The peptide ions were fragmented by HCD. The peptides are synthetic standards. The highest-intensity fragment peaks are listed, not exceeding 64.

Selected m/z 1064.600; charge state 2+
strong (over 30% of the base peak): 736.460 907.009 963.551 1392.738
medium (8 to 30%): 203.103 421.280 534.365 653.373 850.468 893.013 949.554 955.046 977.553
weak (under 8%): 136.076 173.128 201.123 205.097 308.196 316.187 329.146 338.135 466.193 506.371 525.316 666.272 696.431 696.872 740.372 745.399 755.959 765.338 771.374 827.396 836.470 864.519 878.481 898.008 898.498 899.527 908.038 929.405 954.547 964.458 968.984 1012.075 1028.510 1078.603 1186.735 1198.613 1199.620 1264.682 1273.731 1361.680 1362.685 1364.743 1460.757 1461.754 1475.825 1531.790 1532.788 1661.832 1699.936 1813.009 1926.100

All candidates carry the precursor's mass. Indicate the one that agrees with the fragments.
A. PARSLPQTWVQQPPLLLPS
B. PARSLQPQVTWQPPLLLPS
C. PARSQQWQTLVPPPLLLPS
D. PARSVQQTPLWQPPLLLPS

Select B (PARSLQPQVTWQPPLLLPS).

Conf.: 99%
Peaks accounted for: y2 = 203.103, int PPL = 308.196, y3 = 316.187, int PPLL = 421.280, b5 = 525.316, int PPLLL = 534.365, b6 = 653.373, b12²⁺ = 696.872, y7 = 736.460, int PQVTWQ = 740.372, b13²⁺ = 745.399, b15²⁺ = 850.468, y8 = 864.519, b8 = 878.481, b16-H2O²⁺ = 898.008, b16-NH3²⁺ = 898.498, b16²⁺ = 907.009, a9 = 949.554, b17-H2O²⁺ = 954.547, b17-NH3²⁺ = 955.046, b17²⁺ = 963.551, b9 = 977.553, b18²⁺ = 1012.075, b10 = 1078.603, b11 = 1264.682, a12 = 1364.743, b12 = 1392.738, y13 = 1475.825, b15 = 1699.936, b16 = 1813.009, b17 = 1926.100
Probable second peptide in the scan: SIYDKYGSLGLYVAEQFGD, 2+, precursor 1063.01. Ions: b2 = 201.123, y3 = 338.135, y4 = 466.193, y6 = 666.272, y7 = 765.338, b7 = 827.396